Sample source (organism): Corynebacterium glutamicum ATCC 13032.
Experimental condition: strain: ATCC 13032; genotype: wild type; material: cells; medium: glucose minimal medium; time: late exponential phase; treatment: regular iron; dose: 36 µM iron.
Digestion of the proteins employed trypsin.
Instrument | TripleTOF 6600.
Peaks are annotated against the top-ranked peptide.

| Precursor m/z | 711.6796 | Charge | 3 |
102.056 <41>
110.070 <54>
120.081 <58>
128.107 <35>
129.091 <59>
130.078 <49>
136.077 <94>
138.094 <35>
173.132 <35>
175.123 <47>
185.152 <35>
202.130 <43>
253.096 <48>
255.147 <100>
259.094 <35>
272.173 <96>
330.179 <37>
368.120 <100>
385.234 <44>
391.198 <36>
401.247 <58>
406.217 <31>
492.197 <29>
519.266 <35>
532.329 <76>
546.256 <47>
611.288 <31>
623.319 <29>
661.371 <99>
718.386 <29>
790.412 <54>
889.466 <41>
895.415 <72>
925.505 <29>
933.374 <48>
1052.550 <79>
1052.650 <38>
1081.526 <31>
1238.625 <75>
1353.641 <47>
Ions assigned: 272.173 is y2 +PR, 532.329 is y4 +FI, 661.371 is y5 +E, 790.412 is y6 +E, 889.466 is y7 +V, 1052.550 is y8 +Y, 1238.625 is y9 +W, 1353.641 is y10 +D, 895.415 is b8, 255.147 is y2-NH3, 253.096 is int(DH), 259.094 is int(EE), 368.120 is int(DHD), 102.056 is immonium E, 110.070 is immonium H, 120.081 is immonium F, 136.077 is immonium Y
Sequences that fit: {"VTDLVDHDWYVEEFIPR": 0.99}
Mods: none
Mass error: -2.1 ppm
Explained intensity: 57%
From protein: Malate dehydrogenase (mdh, Q8NN33)
Residues: 210-226
Precursor neutral mass: 2132.017 Da
Residues the ladder does not order: V1-H7, F14-I15, P16-R17